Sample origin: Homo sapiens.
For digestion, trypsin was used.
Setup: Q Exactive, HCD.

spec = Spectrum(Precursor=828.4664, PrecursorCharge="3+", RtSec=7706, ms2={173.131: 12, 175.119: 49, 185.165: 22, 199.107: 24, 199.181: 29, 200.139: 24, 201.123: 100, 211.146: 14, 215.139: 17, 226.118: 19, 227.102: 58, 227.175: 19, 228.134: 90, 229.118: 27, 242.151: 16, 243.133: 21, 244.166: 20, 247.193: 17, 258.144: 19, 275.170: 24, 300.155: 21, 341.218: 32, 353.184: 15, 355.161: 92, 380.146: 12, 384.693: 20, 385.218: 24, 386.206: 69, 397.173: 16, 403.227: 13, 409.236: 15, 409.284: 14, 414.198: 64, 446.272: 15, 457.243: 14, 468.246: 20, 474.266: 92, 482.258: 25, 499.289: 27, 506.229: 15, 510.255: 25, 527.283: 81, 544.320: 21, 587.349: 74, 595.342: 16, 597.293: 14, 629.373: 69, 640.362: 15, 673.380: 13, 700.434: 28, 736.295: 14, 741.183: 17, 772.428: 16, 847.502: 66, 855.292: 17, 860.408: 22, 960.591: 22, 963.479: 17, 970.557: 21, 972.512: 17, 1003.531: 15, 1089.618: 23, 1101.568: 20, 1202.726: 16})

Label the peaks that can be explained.
258.144 -> y2-NH3, 275.170 -> y2, 300.155 -> b3, 341.218 -> internal-LNI, 355.161 -> internal-PEQ, 385.218 -> y3-H2O, 386.206 -> y3-NH3, 397.173 -> b4-NH3, 403.227 -> y3, 414.198 -> b4, 457.243 -> y4-NH3, 468.246 -> internal-PEQL, 474.266 -> y4, 499.289 -> a5, 510.255 -> b5-NH3, 527.283 -> b5, 587.349 -> y5, 640.362 -> b6, 700.434 -> y6, 847.502 -> y7, 960.591 -> y8, 1089.618 -> y9

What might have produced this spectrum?
* ADLNIILSSPEQLELFLLAQQK	0.99